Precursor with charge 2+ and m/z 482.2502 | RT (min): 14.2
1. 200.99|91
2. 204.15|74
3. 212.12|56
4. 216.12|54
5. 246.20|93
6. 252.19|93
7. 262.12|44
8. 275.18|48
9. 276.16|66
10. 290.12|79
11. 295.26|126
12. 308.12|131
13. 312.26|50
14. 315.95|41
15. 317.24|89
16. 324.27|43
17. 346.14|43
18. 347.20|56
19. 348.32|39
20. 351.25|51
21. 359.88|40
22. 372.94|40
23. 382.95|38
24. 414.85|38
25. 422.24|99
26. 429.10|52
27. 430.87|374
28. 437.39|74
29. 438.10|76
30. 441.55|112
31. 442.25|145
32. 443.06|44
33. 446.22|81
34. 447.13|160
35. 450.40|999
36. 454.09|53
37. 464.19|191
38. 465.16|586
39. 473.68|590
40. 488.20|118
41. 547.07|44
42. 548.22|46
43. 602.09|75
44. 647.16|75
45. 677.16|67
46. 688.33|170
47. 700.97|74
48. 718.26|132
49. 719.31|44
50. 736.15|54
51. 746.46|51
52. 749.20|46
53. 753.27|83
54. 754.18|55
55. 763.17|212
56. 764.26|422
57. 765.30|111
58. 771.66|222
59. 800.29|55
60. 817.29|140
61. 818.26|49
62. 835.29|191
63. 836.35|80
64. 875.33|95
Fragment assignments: [(246.20, "y2"), (317.24, "y3"), (446.22, "y4"), (688.33, "y6"), (835.29, "y7"), (276.16, "b2"), (647.16, "b5"), (718.26, "b6"), (817.29, "b7"), (429.10, "y4-NH3"), (800.29, "b7-NH3"), (473.68, "precursor-H2O++"), (719.31, "b6 isotope"), (836.35, "y7 isotope")]
Proposed peptide: KM(ox)NQEAVK
Match confidence: 99%
Elemental formula: C39H70N12O14S
Calculated monoisotopic mass: 962.4855 Da
Precursor error: +0.3 ppm
Backbone bonds with an ion: 6 of 7
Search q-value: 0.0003
From protein: Bifunctional homocysteine S-methyltransferase/5,10-methylenetetrahydrofolate reductase (yitJ, O06745)
Location: 80-87
Protein's organism: Bacillus subtilis

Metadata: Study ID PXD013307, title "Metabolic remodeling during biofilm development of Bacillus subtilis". Source organism: Bacillus subtilis subsp. subtilis NCIB 3610 = ATCC 6051 = DSM 10. Conditions of this sample: strain: NCIB 3610; material: pellicle biofilm cells; time: 28 h. Digest: trypsin. Fragmentation = HCD. Fragment tolerance: 0.5 m/z.